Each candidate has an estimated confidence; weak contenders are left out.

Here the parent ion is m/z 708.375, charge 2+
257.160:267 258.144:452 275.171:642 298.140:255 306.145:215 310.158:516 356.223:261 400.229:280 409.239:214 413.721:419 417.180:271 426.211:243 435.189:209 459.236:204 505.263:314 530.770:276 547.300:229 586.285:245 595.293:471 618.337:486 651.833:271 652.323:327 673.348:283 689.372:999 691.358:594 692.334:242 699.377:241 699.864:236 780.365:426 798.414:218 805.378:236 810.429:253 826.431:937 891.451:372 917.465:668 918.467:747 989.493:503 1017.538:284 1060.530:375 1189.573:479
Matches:
* LLEAYHAAFGPAR: 99%
Calculated monoisotopic mass: 1414.7357 Da
Share of listed intensity explained: 47%
Backbone bonds with an ion: 9 of 12
Residues the ladder does not order: G10-R13
Interpreted peaks:
356.223 → b_3
400.229 → y_4
409.239 → b_4-H2O
413.721 → y_8++
530.770 → y_10++
547.300 → y_5
586.285 → y_11-H2O++
595.293 → y_11++
618.337 → y_6
651.833 → y_12++
689.372 → y_7
699.377 → prec-H2O++
699.864 → prec-NH3++
798.414 → b_7
826.431 → y_8
989.493 → y_9
1060.530 → y_10
1189.573 → y_11

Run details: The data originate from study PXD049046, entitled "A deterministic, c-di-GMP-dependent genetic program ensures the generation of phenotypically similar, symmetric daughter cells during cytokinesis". The sample derives from Myxococcus xanthus. Experimental condition: material: cells; treatment: biotin 100 µM and cephalexin 35 µg/ml; time: 4 h; medium: 1% CTT liquid medium; extract: streptavidin enrichment of biotinylated proteins, on-bead tryptic digest. Proteins were proteolysed with trypsin. Instrument = Orbitrap Exploris 480; fragmentation = HCD.